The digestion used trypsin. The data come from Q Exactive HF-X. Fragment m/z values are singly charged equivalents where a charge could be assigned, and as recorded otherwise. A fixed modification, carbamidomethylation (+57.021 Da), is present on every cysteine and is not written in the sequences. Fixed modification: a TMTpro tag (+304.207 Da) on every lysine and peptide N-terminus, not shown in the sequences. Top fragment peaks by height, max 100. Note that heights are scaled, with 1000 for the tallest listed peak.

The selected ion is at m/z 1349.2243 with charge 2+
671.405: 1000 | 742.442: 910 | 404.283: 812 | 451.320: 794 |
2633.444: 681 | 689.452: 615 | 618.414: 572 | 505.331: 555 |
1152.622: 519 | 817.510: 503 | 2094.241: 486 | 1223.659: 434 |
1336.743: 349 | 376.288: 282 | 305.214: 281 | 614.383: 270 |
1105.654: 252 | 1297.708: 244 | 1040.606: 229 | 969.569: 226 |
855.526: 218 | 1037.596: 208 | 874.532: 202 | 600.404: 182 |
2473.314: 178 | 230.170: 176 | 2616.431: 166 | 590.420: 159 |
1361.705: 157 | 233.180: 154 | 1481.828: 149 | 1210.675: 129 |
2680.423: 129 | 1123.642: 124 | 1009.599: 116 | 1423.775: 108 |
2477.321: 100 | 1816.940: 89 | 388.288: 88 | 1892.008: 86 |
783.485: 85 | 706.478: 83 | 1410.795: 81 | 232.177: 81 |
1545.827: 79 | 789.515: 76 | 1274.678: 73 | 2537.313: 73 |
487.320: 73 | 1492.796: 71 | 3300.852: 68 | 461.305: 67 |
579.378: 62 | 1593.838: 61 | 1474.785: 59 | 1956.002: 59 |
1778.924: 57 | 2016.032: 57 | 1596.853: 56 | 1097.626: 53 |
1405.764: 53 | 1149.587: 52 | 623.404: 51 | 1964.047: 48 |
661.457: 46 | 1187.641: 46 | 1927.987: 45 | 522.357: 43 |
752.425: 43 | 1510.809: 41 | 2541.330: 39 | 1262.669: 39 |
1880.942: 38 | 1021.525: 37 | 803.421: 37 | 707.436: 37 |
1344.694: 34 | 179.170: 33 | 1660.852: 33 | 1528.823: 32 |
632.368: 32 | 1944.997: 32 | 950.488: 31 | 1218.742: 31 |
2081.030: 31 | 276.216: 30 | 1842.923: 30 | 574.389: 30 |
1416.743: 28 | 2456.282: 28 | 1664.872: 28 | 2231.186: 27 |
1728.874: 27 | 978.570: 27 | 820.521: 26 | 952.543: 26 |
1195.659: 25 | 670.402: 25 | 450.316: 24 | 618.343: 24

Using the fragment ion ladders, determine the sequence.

The precursor appears at m/z 1349.2243 with charge 2+; its neutral mass is 2696.434 Da.

y ions read from the C-terminal end; the starting point is water plus a proton (19.018):
y1 451.320: +432.302 = K(+304.21)
y2 614.383: +163.063 = Y
y3 671.405: +57.022 = G
y4 742.442: +71.037 = A
y5 855.526: +113.084 = L/I
y6 969.569: +114.043 = N
y7 1040.606: +71.037 = A
y8 1187.641: +147.035 = M(+15.99)
y9 1274.678: +87.037 = S
y10 1361.705: +87.027 = S
y11 1474.785: +113.080 = L/I
y12 1545.827: +71.042 = A
y13 1660.852: +115.025 = D
y15 1880.942: +220.090 = possibly G + Y (order not shown)
MH+ exceeds the last y ion by 816.50, corresponding to a gap (residues unknown)

b series | from N-terminus | start H+ (1.007):
b1 404.283: +403.276 = V with the terminal +304.21
b2 505.331: +101.048 = T
b3 618.414: +113.083 = L/I
b4 689.452: +71.038 = A
b5 817.510: +128.058 = Q
b6 874.532: +57.022 = G
b7 1037.596: +163.064 = Y
b8 1152.622: +115.026 = D
b9 1223.659: +71.037 = A
b10 1336.743: +113.084 = L/I
b11 1423.775: +87.032 = S
b12 1510.809: +87.034 = S
b14 1728.874: +218.065 = possibly A + M(+15.99), or M + S (order not shown)
b15 1842.923: +114.049 = N
b16 1956.002: +113.079 = L/I

Peptide match VTIAQGYDALSSM[Oxidation]ANIAGYK; calc. mass 2696.434 Da. The steps do not tell L from I, so the letters chosen there are not shown by the ladders.

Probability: 0.99
Annotation: 305.214 is tag ion | 376.288 is a1 | 404.283 is b1 | 451.320 is y1 | 487.320 is b2-H2O | 505.331 is b2 | 590.420 is a3 | 600.404 is b3-H2O | 614.383 is y2 | 618.414 is b3 | 661.457 is a4 | 671.405 is y3 | 689.452 is b4 | 742.442 is y4 | 789.515 is a5 | 817.510 is b5 | 855.526 is y5 | 874.532 is b6 | 952.543 is y6-NH3 | 969.569 is y6 | 1009.599 is a7 | 1037.596 is b7 | 1040.606 is y7 | 1123.642 is y8-CH4SO | 1152.622 is b8 | 1187.641 is y8 | 1195.659 is a9 | 1210.675 is y9-CH4SO | 1223.659 is b9 | 1274.678 is y9 | 1297.708 is y10-CH4SO | 1336.743 is b10 | 1361.705 is y10 | 1405.764 is b11-H2O | 1410.795 is y11-CH4SO | 1423.775 is b11 | 1474.785 is y11 | 1481.828 is y12-CH4SO | 1492.796 is b12-H2O | 1510.809 is b12 | 1545.827 is y12 | 1593.838 is b13-CH4SO | 1596.853 is y13-CH4SO | 1660.852 is y13 | 1664.872 is b14-CH4SO | 1728.874 is b14 | 1778.924 is b15-CH4SO | 1816.940 is y15-CH4SO | 1842.923 is b15 | 1880.942 is y15 | 1892.008 is b16-CH4SO | 1927.987 is a16 | 1944.997 is y16-CH4SO | 1956.002 is b16 | 2016.032 is y17-CH4SO